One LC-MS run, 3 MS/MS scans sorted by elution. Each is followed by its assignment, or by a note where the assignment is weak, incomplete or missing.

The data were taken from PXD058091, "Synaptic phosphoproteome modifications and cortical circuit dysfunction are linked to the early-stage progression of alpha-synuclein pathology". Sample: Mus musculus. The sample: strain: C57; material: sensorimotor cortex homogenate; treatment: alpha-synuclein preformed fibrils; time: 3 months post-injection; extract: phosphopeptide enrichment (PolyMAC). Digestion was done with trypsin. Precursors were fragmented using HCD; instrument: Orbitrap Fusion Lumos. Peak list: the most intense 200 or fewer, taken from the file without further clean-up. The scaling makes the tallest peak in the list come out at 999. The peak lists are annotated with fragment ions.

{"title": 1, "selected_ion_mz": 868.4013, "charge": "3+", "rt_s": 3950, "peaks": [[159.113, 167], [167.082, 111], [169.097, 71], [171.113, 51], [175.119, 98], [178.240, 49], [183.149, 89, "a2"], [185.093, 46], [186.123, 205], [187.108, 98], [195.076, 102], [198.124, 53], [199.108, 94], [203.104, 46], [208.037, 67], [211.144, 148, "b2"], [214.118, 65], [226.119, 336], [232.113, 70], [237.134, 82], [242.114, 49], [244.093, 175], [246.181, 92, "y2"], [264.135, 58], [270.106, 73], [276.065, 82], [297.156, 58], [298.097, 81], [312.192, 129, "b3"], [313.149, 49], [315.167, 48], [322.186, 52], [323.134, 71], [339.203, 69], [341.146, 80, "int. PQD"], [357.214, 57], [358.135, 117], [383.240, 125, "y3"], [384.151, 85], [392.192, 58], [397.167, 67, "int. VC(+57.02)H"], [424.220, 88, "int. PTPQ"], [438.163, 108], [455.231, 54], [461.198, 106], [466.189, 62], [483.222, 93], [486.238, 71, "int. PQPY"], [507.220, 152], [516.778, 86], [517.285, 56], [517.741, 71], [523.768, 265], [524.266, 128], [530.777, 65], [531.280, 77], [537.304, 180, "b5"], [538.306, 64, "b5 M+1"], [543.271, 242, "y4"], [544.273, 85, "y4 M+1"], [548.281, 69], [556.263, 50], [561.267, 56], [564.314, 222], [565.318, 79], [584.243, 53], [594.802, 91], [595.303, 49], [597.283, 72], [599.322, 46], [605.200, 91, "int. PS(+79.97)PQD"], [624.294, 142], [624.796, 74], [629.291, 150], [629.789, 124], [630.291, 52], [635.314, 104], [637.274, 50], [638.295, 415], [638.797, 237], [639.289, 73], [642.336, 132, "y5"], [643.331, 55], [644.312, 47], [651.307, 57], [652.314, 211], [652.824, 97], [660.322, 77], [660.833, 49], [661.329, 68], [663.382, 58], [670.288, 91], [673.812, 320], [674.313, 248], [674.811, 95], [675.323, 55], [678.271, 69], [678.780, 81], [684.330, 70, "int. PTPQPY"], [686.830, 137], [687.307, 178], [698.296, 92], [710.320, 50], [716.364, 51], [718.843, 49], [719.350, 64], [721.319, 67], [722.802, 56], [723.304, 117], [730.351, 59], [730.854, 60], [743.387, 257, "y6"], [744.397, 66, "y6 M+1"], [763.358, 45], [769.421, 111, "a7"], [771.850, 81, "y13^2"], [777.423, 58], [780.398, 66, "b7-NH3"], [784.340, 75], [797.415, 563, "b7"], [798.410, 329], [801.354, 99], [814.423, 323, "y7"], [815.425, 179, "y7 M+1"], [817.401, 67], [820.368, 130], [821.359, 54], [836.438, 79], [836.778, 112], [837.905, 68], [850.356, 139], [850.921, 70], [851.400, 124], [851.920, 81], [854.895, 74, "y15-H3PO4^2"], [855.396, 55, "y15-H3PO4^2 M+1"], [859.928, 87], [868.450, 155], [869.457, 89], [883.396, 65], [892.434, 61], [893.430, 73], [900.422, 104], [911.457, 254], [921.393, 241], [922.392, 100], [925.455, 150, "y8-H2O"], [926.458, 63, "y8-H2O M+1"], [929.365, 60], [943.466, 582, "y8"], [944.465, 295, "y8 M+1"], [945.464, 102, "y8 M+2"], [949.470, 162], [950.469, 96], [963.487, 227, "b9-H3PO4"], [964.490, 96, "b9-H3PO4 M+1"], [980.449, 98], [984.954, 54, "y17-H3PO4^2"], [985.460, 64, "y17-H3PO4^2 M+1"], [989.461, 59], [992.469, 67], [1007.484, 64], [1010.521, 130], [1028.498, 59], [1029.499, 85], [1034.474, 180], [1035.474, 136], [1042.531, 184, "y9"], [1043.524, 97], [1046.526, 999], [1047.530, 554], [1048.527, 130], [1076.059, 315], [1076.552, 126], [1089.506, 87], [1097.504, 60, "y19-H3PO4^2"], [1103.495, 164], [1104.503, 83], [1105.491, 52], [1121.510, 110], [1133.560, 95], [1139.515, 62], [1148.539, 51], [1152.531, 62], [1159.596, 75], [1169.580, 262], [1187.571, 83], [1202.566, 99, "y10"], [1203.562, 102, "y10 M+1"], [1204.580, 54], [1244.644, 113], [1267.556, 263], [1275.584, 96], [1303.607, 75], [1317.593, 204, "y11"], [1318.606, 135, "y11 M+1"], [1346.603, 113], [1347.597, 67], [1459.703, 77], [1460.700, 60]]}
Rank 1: LPTPQPYPS(+79.97)PQDC(+57.02)VEATVC(+57.02)HVK (90%)
Precursor error: +8.6 ppm | Share of listed intensity explained: 25% | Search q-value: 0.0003

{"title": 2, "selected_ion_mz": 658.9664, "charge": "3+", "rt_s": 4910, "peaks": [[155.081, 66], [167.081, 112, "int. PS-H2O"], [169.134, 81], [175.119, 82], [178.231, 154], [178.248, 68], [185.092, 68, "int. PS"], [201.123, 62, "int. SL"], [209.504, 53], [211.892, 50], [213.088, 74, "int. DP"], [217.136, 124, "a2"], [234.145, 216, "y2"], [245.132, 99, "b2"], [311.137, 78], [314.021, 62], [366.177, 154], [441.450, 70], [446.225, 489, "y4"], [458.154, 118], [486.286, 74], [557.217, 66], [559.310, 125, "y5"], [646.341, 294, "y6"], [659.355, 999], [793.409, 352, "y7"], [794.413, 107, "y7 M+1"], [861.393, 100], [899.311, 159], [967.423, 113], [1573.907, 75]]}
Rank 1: IMVGS(+79.97)TDDPSVFSLPDSK (40%); alternatively IMVGSTDDPS(+79.97)VFSLPDSK (25%); alternatively IMVGST(+79.97)DDPSVFSLPDSK (20%)
Positional isomers that this scan does not fully resolve.

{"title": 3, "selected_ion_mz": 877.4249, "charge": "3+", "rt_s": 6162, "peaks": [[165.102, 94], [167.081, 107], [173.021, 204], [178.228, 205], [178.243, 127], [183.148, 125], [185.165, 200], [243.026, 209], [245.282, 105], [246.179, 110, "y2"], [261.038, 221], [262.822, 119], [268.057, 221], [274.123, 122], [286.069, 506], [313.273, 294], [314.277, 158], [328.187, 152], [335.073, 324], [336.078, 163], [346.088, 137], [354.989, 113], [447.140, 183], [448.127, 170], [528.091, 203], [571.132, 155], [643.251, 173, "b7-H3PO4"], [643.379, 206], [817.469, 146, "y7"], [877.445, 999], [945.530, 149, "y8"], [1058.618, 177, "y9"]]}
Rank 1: AMS(+79.97)QDGASQFQEVILQELELSVK (50%); alternatively AMSQDGAS(+79.97)QFQEVILQELELSVK (10%)
Positional isomers that this scan does not fully resolve.